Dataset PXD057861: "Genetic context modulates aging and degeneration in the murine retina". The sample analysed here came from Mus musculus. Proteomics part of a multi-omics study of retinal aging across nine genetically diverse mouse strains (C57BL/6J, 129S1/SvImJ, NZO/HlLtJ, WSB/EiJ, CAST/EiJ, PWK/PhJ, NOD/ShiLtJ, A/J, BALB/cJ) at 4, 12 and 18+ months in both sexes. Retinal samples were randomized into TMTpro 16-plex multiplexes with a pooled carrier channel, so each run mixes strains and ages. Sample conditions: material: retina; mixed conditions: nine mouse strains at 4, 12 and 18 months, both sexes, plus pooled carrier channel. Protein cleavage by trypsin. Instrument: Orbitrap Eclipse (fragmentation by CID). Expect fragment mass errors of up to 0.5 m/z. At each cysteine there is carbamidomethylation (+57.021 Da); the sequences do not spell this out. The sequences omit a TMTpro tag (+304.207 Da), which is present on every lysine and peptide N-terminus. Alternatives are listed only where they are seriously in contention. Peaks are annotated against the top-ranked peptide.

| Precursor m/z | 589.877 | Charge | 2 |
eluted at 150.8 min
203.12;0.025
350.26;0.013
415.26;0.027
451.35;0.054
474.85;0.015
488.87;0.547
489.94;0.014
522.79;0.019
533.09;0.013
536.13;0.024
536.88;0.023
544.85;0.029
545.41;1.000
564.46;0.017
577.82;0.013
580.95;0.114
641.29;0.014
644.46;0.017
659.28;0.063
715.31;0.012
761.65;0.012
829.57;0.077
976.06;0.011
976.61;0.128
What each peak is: 203.12 -> y2 +LA | 350.26 -> y3 +F | 644.46 -> b3 +ILL | 829.57 -> b5 +AN | 976.61 -> b6 +F | 580.95 -> precursor-H2O++
Putative IDs:
1. ILLANFLA, probable, 90%
Modifications: only the fixed ones; Monoisotopic mass: 1177.7395 Da; Termini: one end was not made by the enzyme